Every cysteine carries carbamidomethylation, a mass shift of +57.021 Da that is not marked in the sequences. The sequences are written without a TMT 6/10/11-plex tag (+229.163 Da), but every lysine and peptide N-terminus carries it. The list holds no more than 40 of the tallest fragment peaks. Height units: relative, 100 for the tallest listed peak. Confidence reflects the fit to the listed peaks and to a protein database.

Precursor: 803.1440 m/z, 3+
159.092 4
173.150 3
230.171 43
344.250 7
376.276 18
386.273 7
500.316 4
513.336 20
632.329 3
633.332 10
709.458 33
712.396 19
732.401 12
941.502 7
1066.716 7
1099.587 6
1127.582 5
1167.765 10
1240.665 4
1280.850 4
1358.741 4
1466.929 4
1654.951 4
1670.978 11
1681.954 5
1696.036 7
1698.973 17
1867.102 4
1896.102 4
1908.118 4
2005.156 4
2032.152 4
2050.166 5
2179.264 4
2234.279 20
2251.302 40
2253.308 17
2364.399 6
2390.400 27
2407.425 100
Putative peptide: RNPDTQWITKPVHK - 99%
Elemental formula: C101[13C]12H182N27[15N]3O27
Monoisotopic mass: 2406.4104 Da
Explained intensity: 66%
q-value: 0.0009
Organism: Homo sapiens
Order taken from the database: P3-D4, T5-Q6, P11-V12
Ion assignments: imm(W) at 159.092; whole tag at 230.171; y1 at 376.276; b1 at 386.273; b2 at 500.316; y2 at 513.336; y4 at 709.458; b4 at 712.396; b6 at 941.502; y5 at 1066.716; a7 at 1099.587; b7 at 1127.582; y6 at 1167.765; b8 at 1240.665; y7 at 1280.850; y8 at 1466.929; a10 at 1670.978; b10-NH3 at 1681.954; y10 at 1696.036; b10 at 1698.973; y12 at 1908.118; b13 at 2032.152; p at 2407.425

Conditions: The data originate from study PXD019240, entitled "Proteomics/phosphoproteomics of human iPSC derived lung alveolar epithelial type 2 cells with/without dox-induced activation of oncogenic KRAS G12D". The sample was obtained from Homo sapiens. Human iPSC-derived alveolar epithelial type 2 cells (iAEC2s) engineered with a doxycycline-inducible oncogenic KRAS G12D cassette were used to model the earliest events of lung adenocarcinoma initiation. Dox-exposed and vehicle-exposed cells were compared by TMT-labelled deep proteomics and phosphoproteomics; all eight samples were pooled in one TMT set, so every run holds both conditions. Enzyme: trypsin. MS/MS acquired on Q Exactive HF-X. Fragment peaks have been charge-reduced to 1+ wherever their charge could be determined.